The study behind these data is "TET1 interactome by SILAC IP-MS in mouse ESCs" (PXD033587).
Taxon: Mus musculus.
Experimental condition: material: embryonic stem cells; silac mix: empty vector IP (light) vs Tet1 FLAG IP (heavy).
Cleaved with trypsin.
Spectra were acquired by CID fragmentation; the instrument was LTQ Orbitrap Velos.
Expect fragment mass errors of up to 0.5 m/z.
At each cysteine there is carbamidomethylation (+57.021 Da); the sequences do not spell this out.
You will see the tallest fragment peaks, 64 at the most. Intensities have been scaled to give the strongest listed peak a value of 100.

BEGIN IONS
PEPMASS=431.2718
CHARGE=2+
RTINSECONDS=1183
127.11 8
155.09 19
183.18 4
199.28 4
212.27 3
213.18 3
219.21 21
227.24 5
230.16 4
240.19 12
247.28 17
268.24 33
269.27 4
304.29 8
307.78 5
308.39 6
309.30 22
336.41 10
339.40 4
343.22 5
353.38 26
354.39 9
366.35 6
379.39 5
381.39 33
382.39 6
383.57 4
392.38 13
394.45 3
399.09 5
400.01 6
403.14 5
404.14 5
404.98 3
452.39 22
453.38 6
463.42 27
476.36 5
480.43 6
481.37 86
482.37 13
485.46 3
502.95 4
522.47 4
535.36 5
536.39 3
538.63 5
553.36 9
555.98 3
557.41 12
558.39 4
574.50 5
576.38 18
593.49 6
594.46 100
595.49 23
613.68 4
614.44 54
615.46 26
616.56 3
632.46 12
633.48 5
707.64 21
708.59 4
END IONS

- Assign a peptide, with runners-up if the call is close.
  GPILATPGK[+8.0142]
Confidence in the match: secure, 99%

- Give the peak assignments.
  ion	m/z
y2+	212.27
y3+	309.30
y5+	481.37
y6+	594.46
b3+	268.24
b4+	381.39
b5+	452.39
b6+	553.36
y4-H2O+	392.38
y5-H2O+	463.42
y6-H2O+	576.38
b6-H2O+	535.36
b7-H2O+	632.46
a2+	127.11
a3+	240.19
a4+	353.38
b2+ or y1+	155.09
y7+ or b8+	707.64
b4+ 13C	382.39
b5+ 13C	453.38
y5+ 13C	482.37
y6+ 13C	595.49
b7-H2O+ 13C	633.48